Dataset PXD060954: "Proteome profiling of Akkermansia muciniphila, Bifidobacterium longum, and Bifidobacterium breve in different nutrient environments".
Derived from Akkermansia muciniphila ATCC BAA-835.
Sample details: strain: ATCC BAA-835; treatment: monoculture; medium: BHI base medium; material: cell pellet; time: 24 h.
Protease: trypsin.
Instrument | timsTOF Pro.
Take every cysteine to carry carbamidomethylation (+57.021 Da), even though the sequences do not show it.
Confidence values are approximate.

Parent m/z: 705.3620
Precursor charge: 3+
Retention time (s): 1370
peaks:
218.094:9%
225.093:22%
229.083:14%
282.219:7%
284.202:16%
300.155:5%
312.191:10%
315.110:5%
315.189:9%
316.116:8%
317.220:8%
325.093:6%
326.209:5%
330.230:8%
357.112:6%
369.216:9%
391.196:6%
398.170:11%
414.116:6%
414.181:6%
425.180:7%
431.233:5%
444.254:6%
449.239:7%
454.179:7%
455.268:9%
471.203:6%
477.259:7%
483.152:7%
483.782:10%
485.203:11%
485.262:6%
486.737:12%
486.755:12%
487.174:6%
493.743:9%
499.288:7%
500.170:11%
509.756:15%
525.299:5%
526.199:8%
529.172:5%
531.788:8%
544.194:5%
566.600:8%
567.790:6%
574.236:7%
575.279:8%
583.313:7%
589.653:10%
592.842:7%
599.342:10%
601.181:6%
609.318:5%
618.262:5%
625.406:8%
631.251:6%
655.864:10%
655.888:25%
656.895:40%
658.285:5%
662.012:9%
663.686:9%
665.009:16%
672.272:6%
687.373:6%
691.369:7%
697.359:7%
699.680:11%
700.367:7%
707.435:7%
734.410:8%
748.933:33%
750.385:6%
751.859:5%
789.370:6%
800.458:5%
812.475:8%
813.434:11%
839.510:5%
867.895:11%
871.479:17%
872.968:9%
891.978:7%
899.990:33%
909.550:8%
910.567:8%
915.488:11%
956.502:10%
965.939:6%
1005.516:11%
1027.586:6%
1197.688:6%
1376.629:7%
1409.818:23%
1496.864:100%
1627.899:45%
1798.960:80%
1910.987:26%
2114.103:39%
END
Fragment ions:
316.116  b3
431.233  int(MSVL)
444.254  y4
449.239  y8-17(2+)
487.174  b5
599.342  y11(2+)
601.181  b6-17
655.888  y12(2+)
687.373  y6
699.680  prec-17(3+)
748.933  y14(2+)
800.458  y7
871.479  y16(2+)
899.990  y17(2+)
1027.586  y9
1197.688  y11
1409.818  y13
1496.864  y14
1627.899  y15
1798.960  y17
1910.987  y18-17
Top candidate: DAEGNMSVLGILNLDKEPAK, probability 99%
Formula: C90H152N24O32S | Matched intensity: 39% | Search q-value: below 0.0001 | Source protein: Band 7 protein (Amuc_1175, B2URB5) | Position in protein: 331-350 | Protein's organism: Akkermansia muciniphila